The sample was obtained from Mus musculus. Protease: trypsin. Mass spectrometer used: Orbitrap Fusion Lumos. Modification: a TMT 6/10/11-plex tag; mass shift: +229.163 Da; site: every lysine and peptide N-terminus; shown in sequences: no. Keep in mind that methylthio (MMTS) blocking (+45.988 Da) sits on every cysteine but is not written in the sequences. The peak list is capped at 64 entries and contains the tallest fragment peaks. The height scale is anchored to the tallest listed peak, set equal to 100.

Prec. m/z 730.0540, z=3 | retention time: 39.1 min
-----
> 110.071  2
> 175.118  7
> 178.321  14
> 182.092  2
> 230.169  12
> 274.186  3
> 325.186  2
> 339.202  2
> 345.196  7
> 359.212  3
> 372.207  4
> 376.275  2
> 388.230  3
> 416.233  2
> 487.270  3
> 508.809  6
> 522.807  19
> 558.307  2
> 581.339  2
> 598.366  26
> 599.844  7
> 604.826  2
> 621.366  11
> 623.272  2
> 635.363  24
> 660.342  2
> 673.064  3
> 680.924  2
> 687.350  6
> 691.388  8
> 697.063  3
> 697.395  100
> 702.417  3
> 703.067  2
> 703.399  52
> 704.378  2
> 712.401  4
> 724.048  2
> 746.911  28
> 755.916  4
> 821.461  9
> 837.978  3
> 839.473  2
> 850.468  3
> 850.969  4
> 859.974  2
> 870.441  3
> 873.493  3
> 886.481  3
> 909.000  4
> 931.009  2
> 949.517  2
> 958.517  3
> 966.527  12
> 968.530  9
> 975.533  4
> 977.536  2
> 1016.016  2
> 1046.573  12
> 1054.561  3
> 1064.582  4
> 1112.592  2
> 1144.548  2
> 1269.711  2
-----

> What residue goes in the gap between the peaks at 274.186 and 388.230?
Observed 114.044, residue mass 114.043, matched to asparagine (N).

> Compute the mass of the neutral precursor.
2187.140 Da = 3 × (m/z − 1.00728).

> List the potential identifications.
#1 DAAAEKPGAPGS[+79.9663]PLNVR | 99%

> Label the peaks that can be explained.
  175.118 y1
  274.186 y2
  388.230 y3
  598.366 y5
  1144.548 y11
  345.196 b1
  416.233 b2
  487.270 b3
  558.307 b4
  687.350 b5
  522.807 b6^2
  599.844 b8^2
  1269.711 b9
  635.363 b9^2
  712.401 b11^2
  581.339 y5-NH3
  821.461 y8-H3PO4
  949.517 y10-H3PO4
  1046.573 y11-H3PO4
  702.417 y12-H3PO4^2
  837.978 y15-H3PO4^2
  873.493 y16-H3PO4^2
  703.399 b11-H2O^2
  746.911 b12-H3PO4^2
  909.000 b15-H3PO4^2
  697.395 parent-H3PO4^3
  724.048 parent-H2O^3
  325.186 int(PLN)
  230.169 intact tag

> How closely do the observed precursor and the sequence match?
m/z (calc) = 730.0558; error = -2.4 ppm.